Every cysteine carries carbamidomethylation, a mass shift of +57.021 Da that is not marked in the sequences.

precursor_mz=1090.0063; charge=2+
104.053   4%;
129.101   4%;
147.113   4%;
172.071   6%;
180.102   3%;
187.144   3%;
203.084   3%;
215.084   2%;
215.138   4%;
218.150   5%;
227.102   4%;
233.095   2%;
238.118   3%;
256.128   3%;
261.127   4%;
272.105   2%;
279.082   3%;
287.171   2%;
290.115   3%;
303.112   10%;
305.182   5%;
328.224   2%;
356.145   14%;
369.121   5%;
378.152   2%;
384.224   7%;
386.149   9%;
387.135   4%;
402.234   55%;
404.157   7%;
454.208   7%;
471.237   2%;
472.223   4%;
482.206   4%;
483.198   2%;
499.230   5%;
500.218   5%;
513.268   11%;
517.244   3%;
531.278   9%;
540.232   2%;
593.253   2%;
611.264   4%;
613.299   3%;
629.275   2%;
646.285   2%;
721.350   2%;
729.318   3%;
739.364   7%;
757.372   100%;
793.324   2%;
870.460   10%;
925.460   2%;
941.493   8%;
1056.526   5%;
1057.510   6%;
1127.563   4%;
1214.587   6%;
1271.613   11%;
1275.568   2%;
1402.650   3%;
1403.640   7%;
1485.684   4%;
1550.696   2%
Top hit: NGMTLLM(+15.99)MGSADALPEEPSAK 0.95
Elemental formula: C90H151N23O33S3 | Theoretical neutral mass: 2178.0007 Da | Precursor mass error: -1.2 ppm | Matched intensity: 86% | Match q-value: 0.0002
Peaks accounted for: 104.05: Imm-M; 129.10: y1-H2O; 147.11: y1; 172.07: b2; 187.14: internal-TL-CO; 215.08: internal-MT-H2O; 215.14: internal-TL; 218.15: y2; 227.10: internal-PE; 233.10: internal-MT; 238.12: internal-PSA-H2O; 256.13: internal-PSA; 261.13: internal-LM(+15.99); 272.11: internal-GMT-H2O; 279.08: internal-M(+15.99)M; 287.17: y3-H2O; 290.12: internal-GMT; 303.11: b3; 305.18: y3; 328.22: internal-TLL; 356.15: internal-PEE; 384.22: y4-H2O; 386.15: b4-H2O; 387.14: b4-NH3; 402.23: y4; 404.16: b4; 499.23: b5-H2O; 500.22: b5-NH3; 513.27: y5-H2O; 517.24: b5; 531.28: y5; 540.23: internal-PEEPS; 611.26: internal-PEEPSA; 613.30: b6-NH3; 739.36: y7-H2O; 757.37: y7; 870.46: y8; 941.49: y9; 1056.53: y10; 1127.56: y11; 1214.59: y12; 1271.61: y13; 1402.65: y14; 1485.68: y15-CH4SO

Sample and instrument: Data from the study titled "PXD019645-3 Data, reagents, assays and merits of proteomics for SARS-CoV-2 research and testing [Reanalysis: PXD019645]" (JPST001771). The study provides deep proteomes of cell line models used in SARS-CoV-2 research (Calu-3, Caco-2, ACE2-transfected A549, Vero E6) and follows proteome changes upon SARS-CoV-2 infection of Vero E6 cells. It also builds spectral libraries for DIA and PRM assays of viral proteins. Conditions of this sample: material: cells. Proteolysis: trypsin. Data were collected on Orbitrap Fusion Lumos.